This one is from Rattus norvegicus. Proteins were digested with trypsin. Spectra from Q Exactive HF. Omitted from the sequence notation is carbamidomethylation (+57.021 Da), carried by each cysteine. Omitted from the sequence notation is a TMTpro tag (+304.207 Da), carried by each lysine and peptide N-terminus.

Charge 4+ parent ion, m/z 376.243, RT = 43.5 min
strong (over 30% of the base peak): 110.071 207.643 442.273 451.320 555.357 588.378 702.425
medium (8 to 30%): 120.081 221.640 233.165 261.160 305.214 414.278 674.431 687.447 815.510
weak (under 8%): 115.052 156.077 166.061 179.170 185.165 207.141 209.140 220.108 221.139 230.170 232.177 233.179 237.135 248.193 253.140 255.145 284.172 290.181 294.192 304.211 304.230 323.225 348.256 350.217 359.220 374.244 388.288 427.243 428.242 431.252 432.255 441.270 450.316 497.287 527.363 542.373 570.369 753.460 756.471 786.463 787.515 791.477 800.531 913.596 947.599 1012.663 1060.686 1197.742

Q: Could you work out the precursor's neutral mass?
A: 1500.943 Da, found by subtracting 1.00728 from the m/z and multiplying the difference by 4.

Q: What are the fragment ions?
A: 110.071 [Imm-H] | 588.378 [y2] | 442.273 [b1] | 451.320 [y1] | 555.357 [b2] | 702.425 [b3] | 120.081 [Imm-F] | 305.214 [whole tag] | 233.165 [int(LF-CO)] | 221.640 [b1(2+)] | 261.160 [int(LF)] | 687.447 [y3] | 674.431 [a3] | 414.278 [a1] | 815.510 [b4] | 947.599 [y5] | 787.515 [a4] | 237.135 [int(VH)] | 527.363 [a2] | 800.531 [y4] | 570.369 [y2-H2O] | 374.244 [int(LFI)] | 209.140 [int(VH-CO)] | 350.217 [int(IVH)] | 1060.686 [y6] | 497.287 [int(FIVH)]

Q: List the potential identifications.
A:
- HLFIVHK	almost certain

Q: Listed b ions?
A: b1, b2, b3 and b4.

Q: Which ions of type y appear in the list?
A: y1, y2, y3, y4, y5 and y6.

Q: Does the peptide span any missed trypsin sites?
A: Missed cleavages: none.